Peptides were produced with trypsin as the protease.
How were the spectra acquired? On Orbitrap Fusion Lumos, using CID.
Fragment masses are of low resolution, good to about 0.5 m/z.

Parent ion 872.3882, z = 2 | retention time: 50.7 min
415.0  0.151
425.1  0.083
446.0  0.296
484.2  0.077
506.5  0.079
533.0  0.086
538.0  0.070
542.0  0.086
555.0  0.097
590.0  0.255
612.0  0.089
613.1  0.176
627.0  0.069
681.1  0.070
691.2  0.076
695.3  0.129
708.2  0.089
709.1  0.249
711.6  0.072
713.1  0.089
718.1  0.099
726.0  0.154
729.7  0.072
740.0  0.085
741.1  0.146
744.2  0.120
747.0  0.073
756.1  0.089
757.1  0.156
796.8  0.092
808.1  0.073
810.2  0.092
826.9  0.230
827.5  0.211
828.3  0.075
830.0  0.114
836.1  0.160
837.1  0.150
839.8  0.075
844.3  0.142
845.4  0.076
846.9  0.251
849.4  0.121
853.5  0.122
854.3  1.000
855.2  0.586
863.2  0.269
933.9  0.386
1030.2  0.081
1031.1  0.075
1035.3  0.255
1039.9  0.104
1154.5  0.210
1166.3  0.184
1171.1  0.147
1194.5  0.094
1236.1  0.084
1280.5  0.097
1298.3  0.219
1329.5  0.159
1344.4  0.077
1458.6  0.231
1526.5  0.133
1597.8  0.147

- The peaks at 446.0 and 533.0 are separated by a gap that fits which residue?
  The residue matching the gap of 87.0 is serine (S), residue mass 87.0.

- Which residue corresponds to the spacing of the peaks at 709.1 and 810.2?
  A residue mass of 101.0, that of threonine (T), matches the observed gap of 101.1.

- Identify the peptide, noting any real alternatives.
  WVEYMTSEQGSPMAK - almost certain, 99%

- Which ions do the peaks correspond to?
  446.0 is y4, 533.0 is y5, 590.0 is y6, 718.1 is y7, 933.9 is y9, 1035.3 is y10, 1166.3 is y11, 1329.5 is y12, 1458.6 is y13, 729.7 is y13^2+, 415.0 is b3, 709.1 is b5, 810.2 is b6, 1154.5 is b9, 1298.3 is b11, 1526.5 is b13, 691.2 is b5-H2O, 1280.5 is b11-H2O, 681.1 is a5, 863.2 is parent-H2O^2+

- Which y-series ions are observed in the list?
  y4, y5, y6, y7, y9, y10, y11, y12 and y13.

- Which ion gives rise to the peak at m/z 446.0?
  m/z 446.0 is assigned as y4, that is, the last 4 residues (PMAK), charge 1+.

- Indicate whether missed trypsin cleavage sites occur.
  None were missed.

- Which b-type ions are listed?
  b3, b5, b6, b9, b11 and b13.